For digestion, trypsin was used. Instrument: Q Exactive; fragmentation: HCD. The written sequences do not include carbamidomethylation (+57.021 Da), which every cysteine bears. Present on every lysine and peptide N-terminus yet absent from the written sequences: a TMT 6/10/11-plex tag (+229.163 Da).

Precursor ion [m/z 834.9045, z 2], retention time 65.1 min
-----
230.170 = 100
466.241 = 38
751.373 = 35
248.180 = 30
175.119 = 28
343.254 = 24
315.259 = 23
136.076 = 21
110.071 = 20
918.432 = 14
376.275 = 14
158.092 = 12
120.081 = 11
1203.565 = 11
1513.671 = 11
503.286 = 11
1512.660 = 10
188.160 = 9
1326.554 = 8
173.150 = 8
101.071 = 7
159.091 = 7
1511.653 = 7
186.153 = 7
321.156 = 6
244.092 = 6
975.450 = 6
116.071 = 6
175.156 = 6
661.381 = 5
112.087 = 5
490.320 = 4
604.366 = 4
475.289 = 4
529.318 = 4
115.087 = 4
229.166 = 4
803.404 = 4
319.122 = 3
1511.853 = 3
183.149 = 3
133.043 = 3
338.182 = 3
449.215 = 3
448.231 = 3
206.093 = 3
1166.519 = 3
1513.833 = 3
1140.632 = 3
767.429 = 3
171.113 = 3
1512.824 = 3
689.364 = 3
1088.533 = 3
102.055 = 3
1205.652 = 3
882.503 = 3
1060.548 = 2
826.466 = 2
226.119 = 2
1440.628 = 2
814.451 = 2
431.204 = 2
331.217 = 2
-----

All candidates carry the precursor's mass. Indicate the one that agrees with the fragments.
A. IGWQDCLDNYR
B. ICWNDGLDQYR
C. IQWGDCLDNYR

Candidate B, ICWNDGLDQYR.

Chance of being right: 99%
Labelled peaks: 175.12 y1, 338.18 y2, 466.24 y3, 751.37 y6, 1166.52 y9, 1326.55 y10, 343.25 b1, 503.29 b2, 689.36 b3, 803.40 b4, 918.43 b5, 975.45 b6, 1088.53 b7, 1203.57 b8, 158.09 y1-NH3, 321.16 y2-NH3, 448.23 y3-H2O, 449.22 y3-NH3, 315.26 a1, 475.29 a2, 1060.55 a7, 171.11 int(GL), 244.09 int(DQ), 101.07 imm. Q, 112.09 imm. R-NH3, 133.04 imm. C(cam), 136.08 imm. Y, 159.09 imm. W, 230.17 cleaved tag